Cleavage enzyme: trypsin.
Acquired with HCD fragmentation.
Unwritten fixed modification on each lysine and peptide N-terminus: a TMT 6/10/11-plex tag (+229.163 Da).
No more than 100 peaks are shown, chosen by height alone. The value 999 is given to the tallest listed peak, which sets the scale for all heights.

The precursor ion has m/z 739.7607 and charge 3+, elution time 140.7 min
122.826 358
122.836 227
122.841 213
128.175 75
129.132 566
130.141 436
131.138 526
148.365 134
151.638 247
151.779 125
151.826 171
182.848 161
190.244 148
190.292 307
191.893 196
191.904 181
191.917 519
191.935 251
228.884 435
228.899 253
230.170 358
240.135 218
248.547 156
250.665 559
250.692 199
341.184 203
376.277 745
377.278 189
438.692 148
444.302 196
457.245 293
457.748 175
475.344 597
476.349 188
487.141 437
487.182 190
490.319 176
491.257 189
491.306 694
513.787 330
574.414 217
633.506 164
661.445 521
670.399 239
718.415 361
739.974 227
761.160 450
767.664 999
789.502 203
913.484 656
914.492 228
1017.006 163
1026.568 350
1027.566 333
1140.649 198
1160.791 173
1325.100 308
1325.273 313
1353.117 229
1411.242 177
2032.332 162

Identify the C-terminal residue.
Lysine, i.e. K.

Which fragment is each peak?
376.277: y1, 475.344: y2, 574.414: y3, 661.445: y4, 789.502: y5, 444.302: b2, 670.399: b4, 913.484: b6, 1026.568: b7, 230.170: cleaved tag, 129.132: tag reporter, 130.141: tag reporter, 131.138: tag reporter, 377.278: y1 isotope, 476.349: y2 isotope, 914.492: b6 isotope, 1027.566: b7 isotope

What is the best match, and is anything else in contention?
TLPEDQLIAMSQSVVK (firm, 99%)